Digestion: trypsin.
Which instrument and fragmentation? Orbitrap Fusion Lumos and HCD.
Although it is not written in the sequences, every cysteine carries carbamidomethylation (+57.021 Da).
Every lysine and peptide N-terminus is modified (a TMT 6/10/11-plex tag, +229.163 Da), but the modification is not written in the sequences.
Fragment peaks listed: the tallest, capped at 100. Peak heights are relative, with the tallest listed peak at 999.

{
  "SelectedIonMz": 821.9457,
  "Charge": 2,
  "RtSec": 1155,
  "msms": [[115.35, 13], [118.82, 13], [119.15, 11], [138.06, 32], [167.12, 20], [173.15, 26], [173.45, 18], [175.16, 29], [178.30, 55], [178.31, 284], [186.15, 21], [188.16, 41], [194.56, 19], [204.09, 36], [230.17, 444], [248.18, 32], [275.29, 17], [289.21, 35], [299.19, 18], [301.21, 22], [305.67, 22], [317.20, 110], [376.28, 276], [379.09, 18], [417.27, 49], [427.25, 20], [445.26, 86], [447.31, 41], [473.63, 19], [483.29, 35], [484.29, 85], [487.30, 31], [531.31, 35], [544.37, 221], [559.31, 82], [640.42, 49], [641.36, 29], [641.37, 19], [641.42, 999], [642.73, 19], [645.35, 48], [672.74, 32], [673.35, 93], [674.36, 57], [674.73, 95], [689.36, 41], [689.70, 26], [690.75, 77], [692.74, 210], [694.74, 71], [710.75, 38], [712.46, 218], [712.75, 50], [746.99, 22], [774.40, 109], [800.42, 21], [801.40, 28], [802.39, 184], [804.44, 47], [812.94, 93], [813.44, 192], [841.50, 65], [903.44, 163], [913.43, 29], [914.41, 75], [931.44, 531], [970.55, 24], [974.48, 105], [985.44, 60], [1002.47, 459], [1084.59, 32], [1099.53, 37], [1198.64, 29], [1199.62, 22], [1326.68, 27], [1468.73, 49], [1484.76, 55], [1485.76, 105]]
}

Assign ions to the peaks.
y1: 376.28
y2: 447.31
y3: 544.37
y4: 641.42
y5: 712.46
y6: 841.50
y7: 970.55
y8: 1084.59
y9: 1198.64
b1: 317.20
b2: 445.26
b3: 559.31
b4: 673.35
b5: 802.39
b6: 931.44
b7: 1002.47
b8: 1099.53
b2-H2O: 427.25
b6-H2O: 913.43
b6-NH3: 914.41
b7-NH3: 985.44
a1: 289.21
a2: 417.27
a3: 531.31
a4: 645.35
a5: 774.40
a6: 903.44
a7: 974.48
precursor-H2O²⁺: 812.94
precursor-NH3²⁺: 813.44
tag ion: 230.17

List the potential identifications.
SQNNEEAPPAK
Estimated confidence: firm

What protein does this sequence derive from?
F16A14.27 (Q9LMF3), residues 19 to 29; the same sequence is also encoded elsewhere (other genes: 1).

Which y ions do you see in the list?
y1, y2, y3, y4, y5, y6, y7, y8 and y9.